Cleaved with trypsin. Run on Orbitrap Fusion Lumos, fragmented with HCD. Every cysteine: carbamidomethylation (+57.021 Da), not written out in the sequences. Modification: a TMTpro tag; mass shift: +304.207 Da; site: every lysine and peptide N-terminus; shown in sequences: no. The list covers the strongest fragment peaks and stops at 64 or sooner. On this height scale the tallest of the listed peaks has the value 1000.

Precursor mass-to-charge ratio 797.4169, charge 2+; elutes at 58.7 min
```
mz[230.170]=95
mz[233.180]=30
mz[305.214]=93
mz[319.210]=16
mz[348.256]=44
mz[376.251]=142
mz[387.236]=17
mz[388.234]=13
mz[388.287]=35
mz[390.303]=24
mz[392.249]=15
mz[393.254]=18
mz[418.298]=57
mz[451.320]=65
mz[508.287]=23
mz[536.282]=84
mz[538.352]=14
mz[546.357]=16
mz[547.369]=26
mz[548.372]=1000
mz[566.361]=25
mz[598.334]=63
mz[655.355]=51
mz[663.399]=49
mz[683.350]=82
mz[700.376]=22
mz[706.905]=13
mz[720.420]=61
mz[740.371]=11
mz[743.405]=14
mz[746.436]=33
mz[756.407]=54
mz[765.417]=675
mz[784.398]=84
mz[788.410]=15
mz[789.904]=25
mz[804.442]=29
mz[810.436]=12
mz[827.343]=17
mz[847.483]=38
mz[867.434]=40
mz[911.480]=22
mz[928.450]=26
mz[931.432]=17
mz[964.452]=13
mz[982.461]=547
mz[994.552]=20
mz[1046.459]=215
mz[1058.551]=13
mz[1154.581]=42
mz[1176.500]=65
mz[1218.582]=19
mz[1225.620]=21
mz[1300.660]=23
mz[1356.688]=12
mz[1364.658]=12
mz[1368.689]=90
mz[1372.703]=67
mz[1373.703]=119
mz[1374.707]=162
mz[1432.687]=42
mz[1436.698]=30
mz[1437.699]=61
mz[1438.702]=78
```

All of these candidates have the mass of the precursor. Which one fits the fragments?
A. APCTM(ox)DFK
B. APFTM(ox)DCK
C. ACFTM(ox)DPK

ACFTM(ox)DPK, labeled C.

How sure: 0.99
Matched peaks: {"451.320": "y1+", "548.372": "y2+", "663.399": "y3+", "810.436": "y4+", "911.480": "y5+", "1058.551": "y6+", "1218.582": "y7+", "376.251": "b1+", "536.282": "b2+", "683.350": "b3+", "784.398": "b4+", "931.432": "b5+", "1046.459": "b6+", "746.436": "y4-CH4SO+", "847.483": "y5-CH4SO+", "994.552": "y6-CH4SO+", "1154.581": "y7-CH4SO+", "867.434": "b5-CH4SO+", "982.461": "b6-CH4SO+", "348.256": "a1+", "508.287": "a2+", "655.355": "a3+", "756.407": "a4+", "765.417": "precursor-CH4SO++", "788.410": "precursor-H2O++", "305.214": "cleaved tag"}